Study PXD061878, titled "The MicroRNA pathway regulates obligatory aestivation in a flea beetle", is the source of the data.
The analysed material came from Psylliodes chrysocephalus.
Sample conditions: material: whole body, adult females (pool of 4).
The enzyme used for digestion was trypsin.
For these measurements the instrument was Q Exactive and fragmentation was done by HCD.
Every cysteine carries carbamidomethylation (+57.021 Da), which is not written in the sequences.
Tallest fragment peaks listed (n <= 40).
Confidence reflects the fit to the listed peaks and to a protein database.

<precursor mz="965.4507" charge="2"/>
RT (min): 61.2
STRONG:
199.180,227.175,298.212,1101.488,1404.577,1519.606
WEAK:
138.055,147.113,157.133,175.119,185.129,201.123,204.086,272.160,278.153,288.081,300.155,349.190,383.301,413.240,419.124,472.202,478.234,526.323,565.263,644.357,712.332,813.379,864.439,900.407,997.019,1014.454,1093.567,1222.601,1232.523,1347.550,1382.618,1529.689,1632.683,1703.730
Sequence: ILALDGDMSNSTFSEAMK 0.99
PTMs: none
Mass error: +0.5 ppm
Bond coverage: 16 of 17
Taxon: Psylliodes chrysocephalus
Precursor neutral mass: 1928.887 Da
Ion assignments: 147.11: y1, 157.13: LA-CO internal, 185.13: LA internal, 199.18: a2, 227.18: b2, 278.15: y2, 288.08: DGD internal, 298.21: b3, 300.16: ALD internal, 349.19: y3, 413.24: LALD internal, 419.12: DGDM internal, 478.23: y4, 526.32: b5, 565.26: y5, 712.33: y6, 813.38: y7, 900.41: y8, 1014.45: y9, 1101.49: y10, 1232.52: y11, 1347.55: y12, 1404.58: y13, 1519.61: y14, 1632.68: y15, 1703.73: y16